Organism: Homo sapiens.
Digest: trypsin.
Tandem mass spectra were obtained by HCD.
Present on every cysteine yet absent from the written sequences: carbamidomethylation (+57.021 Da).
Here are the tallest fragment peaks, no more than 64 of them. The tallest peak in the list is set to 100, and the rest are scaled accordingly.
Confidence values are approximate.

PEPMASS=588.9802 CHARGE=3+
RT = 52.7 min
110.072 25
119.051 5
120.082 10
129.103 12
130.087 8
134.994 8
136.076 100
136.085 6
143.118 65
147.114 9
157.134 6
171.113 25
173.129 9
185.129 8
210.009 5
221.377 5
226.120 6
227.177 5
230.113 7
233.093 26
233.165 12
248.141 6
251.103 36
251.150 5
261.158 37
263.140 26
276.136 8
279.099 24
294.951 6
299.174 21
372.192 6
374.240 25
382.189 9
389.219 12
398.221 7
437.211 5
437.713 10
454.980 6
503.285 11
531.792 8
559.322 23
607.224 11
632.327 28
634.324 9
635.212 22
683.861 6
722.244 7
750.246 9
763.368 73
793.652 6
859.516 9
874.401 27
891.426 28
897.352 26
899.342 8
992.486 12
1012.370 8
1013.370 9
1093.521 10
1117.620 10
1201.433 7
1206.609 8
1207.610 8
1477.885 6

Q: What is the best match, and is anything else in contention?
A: GLQFLLTTQMEELNK (very strong, 99%)

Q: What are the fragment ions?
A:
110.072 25 ?
119.051 5 ?
120.082 10 F immonium
129.103 12 y1-H2O
130.087 8 y1-NH3
134.994 8 ?
136.076 100 ?
136.085 6 ?
143.118 65 a2
147.114 9 y1
157.134 6 ?
171.113 25 b2
173.129 9 ?
185.129 8 ?
210.009 5 ?
221.377 5 ?
226.120 6 ?
227.177 5 internal LL
230.113 7 internal TQ
233.093 26 ?
233.165 12 ?
248.141 6 internal QF-CO
251.103 36 ?
251.150 5 ?
261.158 37 y2
263.140 26 ?
276.136 8 internal QF
279.099 24 ?
294.951 6 ?
299.174 21 b3
372.192 6 ?
374.240 25 y3
382.189 9 y6^2
389.219 12 internal LQF
398.221 7 ?
437.211 5 y7-H2O^2
437.713 10 ?
454.980 6 ?
503.285 11 y4
531.792 8 ?
559.322 23 b5
607.224 11 ?
632.327 28 y5
634.324 9 ?
635.212 22 ?
683.861 6 ?
722.244 7 ?
750.246 9 ?
763.368 73 y6
793.652 6 ?
859.516 9 ?
874.401 27 y7-NH3
891.426 28 y7
897.352 26 ?
899.342 8 ?
992.486 12 y8
1012.370 8 ?
1013.370 9 ?
1093.521 10 y9
1117.620 10 ?
1201.433 7 ?
1206.609 8 y10
1207.610 8 y10 iso1
1477.885 6 ?

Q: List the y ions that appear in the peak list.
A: y1, y2, y3, y4, y5, y6, y7, y8, y9 and y10.

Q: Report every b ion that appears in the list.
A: b2, b3 and b5.

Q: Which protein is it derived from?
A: E3 ubiquitin-protein ligase SHPRH (SHPRH, Q149N8), residues 1188 to 1202.